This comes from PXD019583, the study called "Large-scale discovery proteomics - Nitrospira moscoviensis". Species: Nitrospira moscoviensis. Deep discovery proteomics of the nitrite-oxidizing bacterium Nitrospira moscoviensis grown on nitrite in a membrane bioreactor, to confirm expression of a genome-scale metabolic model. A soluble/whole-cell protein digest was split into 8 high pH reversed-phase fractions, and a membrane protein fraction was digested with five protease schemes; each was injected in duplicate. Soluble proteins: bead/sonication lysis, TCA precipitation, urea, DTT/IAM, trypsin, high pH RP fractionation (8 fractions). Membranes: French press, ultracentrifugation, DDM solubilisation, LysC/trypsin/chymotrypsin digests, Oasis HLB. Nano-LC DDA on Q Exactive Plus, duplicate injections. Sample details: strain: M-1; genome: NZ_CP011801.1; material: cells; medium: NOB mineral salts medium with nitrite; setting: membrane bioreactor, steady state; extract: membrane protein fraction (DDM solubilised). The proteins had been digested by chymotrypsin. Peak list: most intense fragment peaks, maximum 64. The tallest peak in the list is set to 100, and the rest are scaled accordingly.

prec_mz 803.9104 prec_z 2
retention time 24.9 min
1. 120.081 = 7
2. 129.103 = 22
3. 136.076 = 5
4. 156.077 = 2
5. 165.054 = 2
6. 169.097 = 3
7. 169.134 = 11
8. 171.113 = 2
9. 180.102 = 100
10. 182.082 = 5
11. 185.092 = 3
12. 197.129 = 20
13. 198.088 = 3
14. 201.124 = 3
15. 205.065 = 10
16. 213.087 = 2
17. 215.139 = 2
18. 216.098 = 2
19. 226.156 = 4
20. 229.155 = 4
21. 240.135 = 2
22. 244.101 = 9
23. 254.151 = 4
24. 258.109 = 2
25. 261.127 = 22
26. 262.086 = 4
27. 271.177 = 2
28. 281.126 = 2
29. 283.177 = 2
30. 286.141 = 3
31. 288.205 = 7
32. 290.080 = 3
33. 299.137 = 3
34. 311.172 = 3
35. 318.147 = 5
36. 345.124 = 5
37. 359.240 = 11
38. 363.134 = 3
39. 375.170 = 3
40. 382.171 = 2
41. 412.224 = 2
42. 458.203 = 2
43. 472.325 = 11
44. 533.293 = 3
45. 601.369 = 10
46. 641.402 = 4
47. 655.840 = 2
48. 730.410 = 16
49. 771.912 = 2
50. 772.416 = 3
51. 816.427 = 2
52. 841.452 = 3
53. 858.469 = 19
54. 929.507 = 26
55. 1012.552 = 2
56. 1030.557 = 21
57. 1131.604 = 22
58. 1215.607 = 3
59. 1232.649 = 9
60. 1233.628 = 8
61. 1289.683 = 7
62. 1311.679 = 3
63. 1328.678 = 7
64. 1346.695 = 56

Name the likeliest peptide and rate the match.
LM[Oxidation]GGTTTAQEEIARL, probability 99%

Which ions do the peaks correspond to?
197.13 -> b2-CH4SO, 198.09 -> internal GGT-H2O, 205.07 -> internal M[Oxidation]G, 216.10 -> internal GGT, 254.15 -> b3-CH4SO, 258.11 -> internal QE, 261.13 -> b2, 262.09 -> internal M[Oxidation]GG, 271.18 -> y2-NH3, 288.21 -> y2, 311.17 -> b4-CH4SO, 318.15 -> b3, 359.24 -> y3, 363.13 -> internal M[Oxidation]GGT, 375.17 -> b4, 458.20 -> b5-H2O, 472.33 -> y4, 601.37 -> y5, 730.41 -> y6, 771.91 -> precursor-CH4SO 2+, 772.42 -> precursor-CH4SO 2+ isotope, 858.47 -> y7, 929.51 -> y8, 1012.55 -> y9-H2O, 1030.56 -> y9, 1131.60 -> y10, 1232.65 -> y11, 1289.68 -> y12, 1328.68 -> y13-H2O, 1346.70 -> y13

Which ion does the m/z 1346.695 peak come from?
The signal at m/z 1346.695 corresponds to y13, namely the last 13 residues (GGTTTAQEEIARL), charge 1+.

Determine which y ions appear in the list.
y2, y3, y4, y5, y6, y7, y8, y9, y10, y11, y12 and y13.

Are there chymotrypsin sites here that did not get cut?
Missed after L1; count 1.

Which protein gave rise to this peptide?
OmpA-like domain-containing protein (NITMOv2_2507, A0A0K2GD97), residues 204 to 218.